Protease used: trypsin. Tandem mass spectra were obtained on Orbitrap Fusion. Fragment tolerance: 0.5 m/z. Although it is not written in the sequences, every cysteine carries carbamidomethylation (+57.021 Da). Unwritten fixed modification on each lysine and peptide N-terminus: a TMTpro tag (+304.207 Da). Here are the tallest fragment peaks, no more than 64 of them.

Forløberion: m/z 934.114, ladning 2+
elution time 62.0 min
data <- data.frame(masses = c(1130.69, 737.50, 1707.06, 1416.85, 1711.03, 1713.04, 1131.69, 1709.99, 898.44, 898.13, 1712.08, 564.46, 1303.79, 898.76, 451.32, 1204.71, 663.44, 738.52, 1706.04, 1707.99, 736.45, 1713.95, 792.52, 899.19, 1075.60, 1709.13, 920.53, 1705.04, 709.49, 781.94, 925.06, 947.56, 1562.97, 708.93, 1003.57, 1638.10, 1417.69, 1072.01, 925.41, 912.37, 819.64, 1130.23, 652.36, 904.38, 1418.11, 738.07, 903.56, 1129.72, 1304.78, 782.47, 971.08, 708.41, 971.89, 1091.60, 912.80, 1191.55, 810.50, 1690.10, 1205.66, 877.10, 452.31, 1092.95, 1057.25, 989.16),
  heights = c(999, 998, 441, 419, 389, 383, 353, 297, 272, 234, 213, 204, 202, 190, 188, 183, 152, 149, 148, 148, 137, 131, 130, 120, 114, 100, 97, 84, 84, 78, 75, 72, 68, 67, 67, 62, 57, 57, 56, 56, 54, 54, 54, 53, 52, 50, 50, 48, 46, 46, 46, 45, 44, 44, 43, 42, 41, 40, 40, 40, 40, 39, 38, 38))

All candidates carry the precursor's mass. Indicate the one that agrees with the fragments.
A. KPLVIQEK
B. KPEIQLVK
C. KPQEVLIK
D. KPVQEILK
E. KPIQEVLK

Candidate E. A count of matched b and y ions gives 8 for A, 8 for B, 9 for C, 8 for D and 14 for E.

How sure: 99%
Ions assigned: y1 (451.32) | y1 13C (452.31) | y2 (564.46) | b6++ (652.36) | y3 (663.44) | b7++ (708.93) | a1 (709.49) | b1 (737.50) | y4 (792.52) | y5-NH3 (903.56) | y5 (920.53) | parent-H2O++ (925.06) | b3 (947.56) | b4 (1075.60) | y7 (1130.69) | y7 13C (1131.69) | b5 (1204.71) | b5 13C (1205.66) | b6 (1303.79) | b6 13C (1304.78) | b7 (1416.85) | b7 13C (1417.69)